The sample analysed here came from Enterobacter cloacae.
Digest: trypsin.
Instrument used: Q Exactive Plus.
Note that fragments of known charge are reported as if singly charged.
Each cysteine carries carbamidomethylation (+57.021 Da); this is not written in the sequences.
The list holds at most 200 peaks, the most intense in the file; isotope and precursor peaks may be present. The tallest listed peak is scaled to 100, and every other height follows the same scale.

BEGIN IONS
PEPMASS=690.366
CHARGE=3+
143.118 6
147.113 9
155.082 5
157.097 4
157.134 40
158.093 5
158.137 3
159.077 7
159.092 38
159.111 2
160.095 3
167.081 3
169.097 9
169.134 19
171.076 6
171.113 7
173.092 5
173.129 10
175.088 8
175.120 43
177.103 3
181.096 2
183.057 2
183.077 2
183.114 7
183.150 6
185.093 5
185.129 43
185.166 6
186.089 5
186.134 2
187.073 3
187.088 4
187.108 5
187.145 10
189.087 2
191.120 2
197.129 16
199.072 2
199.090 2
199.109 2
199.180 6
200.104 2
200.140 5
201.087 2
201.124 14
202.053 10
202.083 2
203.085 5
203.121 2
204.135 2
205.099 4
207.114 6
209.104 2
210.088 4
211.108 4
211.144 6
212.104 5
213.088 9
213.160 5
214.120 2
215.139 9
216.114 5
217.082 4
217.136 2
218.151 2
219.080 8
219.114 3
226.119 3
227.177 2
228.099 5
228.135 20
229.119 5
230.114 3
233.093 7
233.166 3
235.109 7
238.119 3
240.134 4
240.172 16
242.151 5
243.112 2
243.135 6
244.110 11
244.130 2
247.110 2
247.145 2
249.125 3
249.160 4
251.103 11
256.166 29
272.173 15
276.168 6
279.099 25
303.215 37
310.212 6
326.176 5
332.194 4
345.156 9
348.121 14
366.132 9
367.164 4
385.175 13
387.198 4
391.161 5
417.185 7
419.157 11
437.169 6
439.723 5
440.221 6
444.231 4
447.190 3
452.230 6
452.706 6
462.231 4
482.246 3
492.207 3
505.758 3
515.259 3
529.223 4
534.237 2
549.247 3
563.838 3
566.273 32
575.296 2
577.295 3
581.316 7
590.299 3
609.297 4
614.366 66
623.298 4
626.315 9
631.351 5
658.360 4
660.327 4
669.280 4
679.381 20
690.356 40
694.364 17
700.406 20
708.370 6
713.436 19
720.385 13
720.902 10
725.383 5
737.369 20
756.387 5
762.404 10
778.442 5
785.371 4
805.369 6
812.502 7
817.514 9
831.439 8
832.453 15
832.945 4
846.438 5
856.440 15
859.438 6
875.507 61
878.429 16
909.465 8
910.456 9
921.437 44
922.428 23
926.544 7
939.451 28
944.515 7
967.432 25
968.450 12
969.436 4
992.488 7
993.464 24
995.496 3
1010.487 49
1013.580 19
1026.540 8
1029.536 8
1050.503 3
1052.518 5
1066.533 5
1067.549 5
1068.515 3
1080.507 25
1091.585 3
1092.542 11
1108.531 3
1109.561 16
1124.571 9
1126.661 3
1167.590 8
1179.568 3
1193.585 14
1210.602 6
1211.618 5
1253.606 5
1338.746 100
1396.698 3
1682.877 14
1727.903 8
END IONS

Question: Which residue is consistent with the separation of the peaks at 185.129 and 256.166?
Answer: Gap: 71.037 | Match: alanine (A) | Residue mass: 71.037

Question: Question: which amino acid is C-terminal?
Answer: Arginine, i.e. R.

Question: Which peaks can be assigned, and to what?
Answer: a(2) (157.134) | y(1)-NH3 (158.093) | a(2) M+1 (158.137) | immonium W (159.092) | immonium W M+1 (160.095) | y(1) (175.120) | b(2) (185.129) | b(2) M+1 (186.134) | b(3) (256.166) | y(2) (303.215) | internal GWT (345.156) | b(5) (444.231) | y(10)(2+) (563.838) | y(5) (614.366) | internal PDLSNV (626.315) | y(6) (713.436) | y(7) (812.502) | y(8) (926.544) | y(9) (1013.580) | y(10) (1126.661) | y(12) (1338.746) | y(15) (1682.877)

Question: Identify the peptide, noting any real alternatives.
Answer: ALAMGWTPDLSNVVPVDKR
Estimated probability: 0.99